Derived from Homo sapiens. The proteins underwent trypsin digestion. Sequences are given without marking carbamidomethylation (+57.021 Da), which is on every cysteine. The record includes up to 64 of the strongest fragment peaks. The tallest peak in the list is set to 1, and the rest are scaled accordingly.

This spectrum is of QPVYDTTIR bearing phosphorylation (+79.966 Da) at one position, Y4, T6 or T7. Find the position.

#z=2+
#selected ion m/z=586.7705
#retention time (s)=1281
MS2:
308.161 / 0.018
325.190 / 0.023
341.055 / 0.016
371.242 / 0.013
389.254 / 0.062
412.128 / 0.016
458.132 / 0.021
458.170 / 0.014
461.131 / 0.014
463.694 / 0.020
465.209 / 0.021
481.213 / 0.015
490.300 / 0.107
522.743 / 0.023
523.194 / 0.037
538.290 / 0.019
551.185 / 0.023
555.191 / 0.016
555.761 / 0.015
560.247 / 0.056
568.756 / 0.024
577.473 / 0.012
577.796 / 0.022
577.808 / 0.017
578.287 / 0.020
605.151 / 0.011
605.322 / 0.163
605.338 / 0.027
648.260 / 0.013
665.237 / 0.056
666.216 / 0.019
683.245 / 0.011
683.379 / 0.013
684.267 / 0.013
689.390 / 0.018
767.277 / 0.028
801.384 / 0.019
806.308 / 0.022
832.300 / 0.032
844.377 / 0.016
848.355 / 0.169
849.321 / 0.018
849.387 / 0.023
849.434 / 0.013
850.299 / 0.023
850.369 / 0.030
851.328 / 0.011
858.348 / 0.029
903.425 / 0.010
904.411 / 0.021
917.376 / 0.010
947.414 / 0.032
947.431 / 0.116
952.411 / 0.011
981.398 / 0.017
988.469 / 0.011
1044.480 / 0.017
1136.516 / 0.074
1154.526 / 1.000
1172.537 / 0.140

Y4 is the site: QPVY(ph)DTTIR. Placement on Y4 fits y4 at 490.300, y5 at 605.322 and b5 at 683.245; placement on T6 does not. A fit to y3 at 389.254, y4 at 490.300 and y5 at 605.322 is obtained with Y4 and not with T7.

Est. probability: 0.99
Labelled peaks:
b3-NH3: 308.161
b3: 325.190
y3-H2O: 371.242
y3: 389.254
internal-VY(ph)D: 458.132
y7-H2O^2: 465.209
y4: 490.300
y8^2: 522.743
b4-NH3: 551.185
internal-PVY(ph)D: 555.191
y5: 605.322
b5-H2O: 665.237
b5-NH3: 666.216
b5: 683.245
b6-NH3: 767.277
y6: 848.355
y7: 947.431
b8-NH3: 981.398
y8: 1044.480
prec: 1172.537